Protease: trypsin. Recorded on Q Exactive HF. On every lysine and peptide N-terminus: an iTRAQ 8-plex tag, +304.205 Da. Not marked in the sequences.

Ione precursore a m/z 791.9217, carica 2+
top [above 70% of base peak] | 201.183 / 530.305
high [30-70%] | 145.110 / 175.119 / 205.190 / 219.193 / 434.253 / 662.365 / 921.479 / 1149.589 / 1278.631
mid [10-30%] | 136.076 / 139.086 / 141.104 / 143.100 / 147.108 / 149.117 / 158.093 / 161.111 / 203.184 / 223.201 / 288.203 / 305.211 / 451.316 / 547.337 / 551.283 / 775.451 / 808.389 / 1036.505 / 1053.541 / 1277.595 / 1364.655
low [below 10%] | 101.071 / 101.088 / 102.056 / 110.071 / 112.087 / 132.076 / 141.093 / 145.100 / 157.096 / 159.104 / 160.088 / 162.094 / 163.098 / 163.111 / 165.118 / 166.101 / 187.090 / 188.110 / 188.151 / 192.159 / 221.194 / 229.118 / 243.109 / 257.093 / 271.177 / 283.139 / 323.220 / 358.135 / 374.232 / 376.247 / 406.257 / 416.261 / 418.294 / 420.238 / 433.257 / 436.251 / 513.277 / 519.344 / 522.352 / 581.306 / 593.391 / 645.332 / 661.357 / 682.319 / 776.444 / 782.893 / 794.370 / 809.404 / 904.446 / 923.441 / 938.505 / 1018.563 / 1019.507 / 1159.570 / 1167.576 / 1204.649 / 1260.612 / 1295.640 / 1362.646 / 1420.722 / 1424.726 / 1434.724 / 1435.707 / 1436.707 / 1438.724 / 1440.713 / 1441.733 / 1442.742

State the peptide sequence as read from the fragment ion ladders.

Precursor (2+) at m/z 791.9217: neutral mass 1581.829 Da.

Reading from the C-terminal end, the y series starts at water plus a proton (19.018):
y1 175.119: +156.101 = R
y2 288.203: +113.084 = L/I
y3 416.261: +128.058 = Q
y4 530.305: +114.044 = N
y5 645.332: +115.027 = D
y6 808.389: +163.057 = Y
y7 921.479: +113.090 = L/I
y8 1036.505: +115.026 = D
y9 1149.589: +113.084 = L/I
From: last y ion; to: whole peptide (MH+); difference: 433.25 = E with the terminal +304.21

b series, N-terminal residue first, counted from a proton (1.007):
b1 434.253: +433.246 = E with the terminal +304.21
b2 547.337: +113.084 = L/I
b3 662.365: +115.028 = D
b4 775.451: +113.086 = L/I
b5 938.505: +163.054 = Y
b6 1053.541: +115.036 = D
b7 1167.576: +114.035 = N
b8 1295.640: +128.064 = Q
What remains between the final b ion and the whole peptide (MH+, less water)? 269.19 = possibly L/I + R (order not shown)

The matching sequence is ELDLYDNQIR, which has a calculated mass of 1581.831 Da. Note that the steps do not separate L from I.

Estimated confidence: 0.99
Matched peaks:
175.12 y1
288.20 y2
416.26 y3
530.31 y4
645.33 y5
808.39 y6
921.48 y7
1036.51 y8
1149.59 y9
434.25 b1
547.34 b2
662.37 b3
775.45 b4
938.51 b5
1053.54 b6
1167.58 b7
1295.64 b8
158.09 y1-NH3
271.18 y2-NH3
513.28 y4-NH3
904.45 y7-NH3
406.26 a1
519.34 a2
229.12 int LD
243.11 int NQ
358.14 int DNQ
101.07 immonium Q
102.06 immonium E
112.09 immonium R-NH3
136.08 immonium Y
305.21 whole tag